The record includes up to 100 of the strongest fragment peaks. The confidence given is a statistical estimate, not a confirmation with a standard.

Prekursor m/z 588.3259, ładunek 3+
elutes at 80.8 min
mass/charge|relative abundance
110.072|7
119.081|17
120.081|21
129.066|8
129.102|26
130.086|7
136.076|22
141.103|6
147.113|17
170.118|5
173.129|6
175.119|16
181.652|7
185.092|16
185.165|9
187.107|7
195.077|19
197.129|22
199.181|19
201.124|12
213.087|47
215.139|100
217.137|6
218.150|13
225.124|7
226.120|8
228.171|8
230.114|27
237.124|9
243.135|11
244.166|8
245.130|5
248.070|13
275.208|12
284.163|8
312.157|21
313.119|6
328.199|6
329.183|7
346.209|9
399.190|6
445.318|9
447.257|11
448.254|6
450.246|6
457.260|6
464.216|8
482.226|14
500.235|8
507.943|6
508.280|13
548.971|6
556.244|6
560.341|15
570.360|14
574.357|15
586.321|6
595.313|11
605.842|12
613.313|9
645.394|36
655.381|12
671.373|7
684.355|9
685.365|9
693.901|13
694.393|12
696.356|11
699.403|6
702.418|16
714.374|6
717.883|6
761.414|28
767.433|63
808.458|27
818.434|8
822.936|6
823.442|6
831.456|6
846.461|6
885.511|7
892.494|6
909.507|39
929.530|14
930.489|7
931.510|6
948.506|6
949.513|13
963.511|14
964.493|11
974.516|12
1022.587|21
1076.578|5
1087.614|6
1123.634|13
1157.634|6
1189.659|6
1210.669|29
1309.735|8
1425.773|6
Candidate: TQFGRPIAGFQLTQAK
Conf.: very high, 99%
Monoisotopic mass: 1761.9526 Da
Precursor error: +1.9 ppm
Explained intensity: 24%
Backbone bonds with an ion: 9 of 15
Precursor neutral mass: 1761.956 Da
Fragment annotation: 147.113 (y1), 218.150 (y2), 346.209 (y3), 447.257 (y4), 560.341 (y5), 892.494 (y8), 693.901 (y13²⁺), 767.433 (y14²⁺), 831.456 (y15²⁺), 230.114 (b2), 129.102 (y1-H2O), 130.086 (y1-NH3), 201.124 (y2-NH3), 328.199 (y3-H2O), 329.183 (y3-NH3), 671.373 (y6-NH3), 818.434 (y7-NH3), 213.087 (b2-NH3), 120.081 (immonium F)
Probably co-isolated: EIPDVSTLTYAEAVKK/3 at m/z 588.65, with 243.135 (b2), 275.208 (y2), 445.318 (y4), 574.357 (y5), 645.394 (y6), 808.458 (y7), 909.507 (y8), 1022.587 (y9), 1123.634 (y10), 1210.669 (y11), 1309.735 (y12)

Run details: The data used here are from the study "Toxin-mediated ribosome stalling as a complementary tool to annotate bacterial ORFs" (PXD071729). Source organism: Mycobacterium tuberculosis H37Rv. Proteins were digested with trypsin. MS used: Orbitrap Eclipse.